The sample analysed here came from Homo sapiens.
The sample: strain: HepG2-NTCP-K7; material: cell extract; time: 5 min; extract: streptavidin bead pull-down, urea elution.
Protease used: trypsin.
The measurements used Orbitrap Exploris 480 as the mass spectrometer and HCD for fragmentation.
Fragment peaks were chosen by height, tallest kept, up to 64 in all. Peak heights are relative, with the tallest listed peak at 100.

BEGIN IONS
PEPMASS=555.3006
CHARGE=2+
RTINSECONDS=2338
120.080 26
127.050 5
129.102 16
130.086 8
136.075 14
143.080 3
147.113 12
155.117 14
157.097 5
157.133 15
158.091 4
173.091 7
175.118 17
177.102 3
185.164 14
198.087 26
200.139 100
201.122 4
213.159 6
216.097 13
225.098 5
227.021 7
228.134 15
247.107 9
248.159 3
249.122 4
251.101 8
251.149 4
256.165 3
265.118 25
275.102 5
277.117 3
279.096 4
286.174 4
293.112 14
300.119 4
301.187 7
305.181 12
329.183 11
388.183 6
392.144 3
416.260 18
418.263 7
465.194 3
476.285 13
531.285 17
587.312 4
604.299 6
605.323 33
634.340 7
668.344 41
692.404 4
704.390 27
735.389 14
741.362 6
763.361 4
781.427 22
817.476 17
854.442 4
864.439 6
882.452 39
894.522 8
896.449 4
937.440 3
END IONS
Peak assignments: 175.12 is y1 +R; 476.29 is y4 +TSL; 605.32 is y5 +E; 704.39 is y6 +V; 817.48 is y7 +L; 293.11 is b2 +EY; 158.09 is y1-NH3; 587.31 is y5-H2O; 275.10 is b2-H2O; 388.18 is b3-H2O; 265.12 is a2; 136.08 is Imm-Y
ID: EYLVETSLR (prob. 90%)
Modified residues: none
Error: +9.2 ppm
Cleavages seen: 5 of 8
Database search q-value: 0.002
Protein: Mesoderm induction early response protein 3 (MIER3, Q7Z3K6)
Position in protein: 220-228
Measured neutral mass: 1108.587 Da
Residues whose order the peaks leave open: E1-Y2, T6-L8